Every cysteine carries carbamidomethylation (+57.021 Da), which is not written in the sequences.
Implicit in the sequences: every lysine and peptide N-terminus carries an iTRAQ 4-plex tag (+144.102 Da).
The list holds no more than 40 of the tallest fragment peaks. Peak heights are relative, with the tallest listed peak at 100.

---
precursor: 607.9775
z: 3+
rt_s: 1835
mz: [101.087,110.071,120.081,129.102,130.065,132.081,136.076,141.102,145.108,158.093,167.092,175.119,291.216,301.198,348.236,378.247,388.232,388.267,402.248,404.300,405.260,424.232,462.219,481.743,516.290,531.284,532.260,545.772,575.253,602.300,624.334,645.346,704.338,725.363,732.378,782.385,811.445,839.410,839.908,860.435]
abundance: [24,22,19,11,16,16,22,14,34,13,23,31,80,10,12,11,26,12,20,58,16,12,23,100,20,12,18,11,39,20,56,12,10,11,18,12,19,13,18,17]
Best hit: NNSDKDQSLGNWR
How sure: 99%
Mods: only the fixed ones
Calculated monoisotopic mass: 1820.9009 Da
Explained intensity: 46%
Bond coverage: 9 of 12
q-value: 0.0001
Precursor neutral mass: 1820.911 Da
Residues whose order the peaks leave open: S3-D4, G10-W12
Ion assignments: intact tag 145.108; y1-NH3 158.093; y1 175.119; b5++ 424.232; b6++ 481.743; int(KDQ) 516.290; y4 532.260; b7++ 545.772; b4 575.253; parent-NH3+++ 602.300; y9++ 624.334; y5 645.346; y11++ 725.363; y6 732.378; y12++ 782.385; y7 860.435

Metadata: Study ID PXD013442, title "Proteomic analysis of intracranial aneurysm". Species sampled: Homo sapiens. Conditions of this sample: material: brain vessel tissue; groups in itraq mix: control and three intracranial aneurysm subgroups (pooled). The digestion used trypsin. Measured on LTQ Orbitrap (HCD).